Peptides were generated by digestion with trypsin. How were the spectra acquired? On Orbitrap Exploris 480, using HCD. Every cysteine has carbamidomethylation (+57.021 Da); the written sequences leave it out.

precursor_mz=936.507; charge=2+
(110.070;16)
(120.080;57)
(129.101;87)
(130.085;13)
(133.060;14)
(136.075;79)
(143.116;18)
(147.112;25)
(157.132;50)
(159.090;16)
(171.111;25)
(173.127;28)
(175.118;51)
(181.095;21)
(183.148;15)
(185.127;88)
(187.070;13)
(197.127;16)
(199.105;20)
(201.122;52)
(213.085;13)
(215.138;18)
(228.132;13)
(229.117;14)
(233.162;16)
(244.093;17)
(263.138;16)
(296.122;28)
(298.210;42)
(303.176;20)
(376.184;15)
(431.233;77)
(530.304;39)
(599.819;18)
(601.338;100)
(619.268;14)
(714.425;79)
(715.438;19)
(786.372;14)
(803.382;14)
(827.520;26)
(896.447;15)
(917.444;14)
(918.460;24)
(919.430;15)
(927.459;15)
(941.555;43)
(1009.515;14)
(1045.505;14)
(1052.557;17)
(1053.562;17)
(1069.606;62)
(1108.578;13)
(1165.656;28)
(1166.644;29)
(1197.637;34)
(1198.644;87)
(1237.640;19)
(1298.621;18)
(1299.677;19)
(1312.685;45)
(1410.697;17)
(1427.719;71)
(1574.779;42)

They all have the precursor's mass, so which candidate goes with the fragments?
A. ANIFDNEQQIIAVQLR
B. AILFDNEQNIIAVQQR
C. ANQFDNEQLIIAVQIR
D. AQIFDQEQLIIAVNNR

B, sequence AILFDNEQNIIAVQQR.

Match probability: 0.99
Peak identities:
175.118  y1+
303.176  y2+
431.233  y3+
530.304  y4+
601.338  y5+
714.425  y6+
941.555  y8+
1069.606  y9+
1198.644  y10+
599.819  y10++
1312.685  y11+
1427.719  y12+
1574.779  y13+
185.127  b2+
298.210  b3+
803.382  b7+
1045.505  b9+
1410.697  y12-NH3+
786.372  b7-NH3+
157.132  a2+
143.116  AV-CO internal
171.111  AV internal
228.132  NI internal
244.093  NE internal
376.184  LFD internal
120.080  Imm-F